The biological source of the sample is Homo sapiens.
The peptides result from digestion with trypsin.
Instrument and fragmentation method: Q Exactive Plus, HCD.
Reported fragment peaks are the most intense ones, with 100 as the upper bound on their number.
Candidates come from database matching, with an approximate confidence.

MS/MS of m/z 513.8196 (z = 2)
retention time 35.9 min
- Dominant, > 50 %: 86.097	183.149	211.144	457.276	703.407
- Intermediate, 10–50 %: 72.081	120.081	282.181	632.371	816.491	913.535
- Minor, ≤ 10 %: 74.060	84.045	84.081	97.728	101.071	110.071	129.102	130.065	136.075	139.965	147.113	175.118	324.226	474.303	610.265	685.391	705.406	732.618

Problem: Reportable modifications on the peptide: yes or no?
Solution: No, there is none to report.

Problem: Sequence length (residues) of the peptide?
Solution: 10 residues.

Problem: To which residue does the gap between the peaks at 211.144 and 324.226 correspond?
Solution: Subtraction gives 113.082, which matches the residue mass of leucine or isoleucine (L/I) (113.084).

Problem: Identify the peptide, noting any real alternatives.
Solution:
1) IPIAGTVVTR - 99%

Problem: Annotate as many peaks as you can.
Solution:
imm(V): 72.081
imm(T): 74.060
imm(L/I): 86.097
y1: 175.118
a2: 183.149
b2: 211.144
int PIA: 282.181
b3: 324.226
y9²⁺: 457.276
y4: 474.303
y6: 632.371
y7-H2O: 685.391
y7: 703.407
y8: 816.491
y9: 913.535

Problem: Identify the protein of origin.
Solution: Rho guanine nucleotide exchange factor 6 (ARHGEF6, Q15052), residues 496 to 505.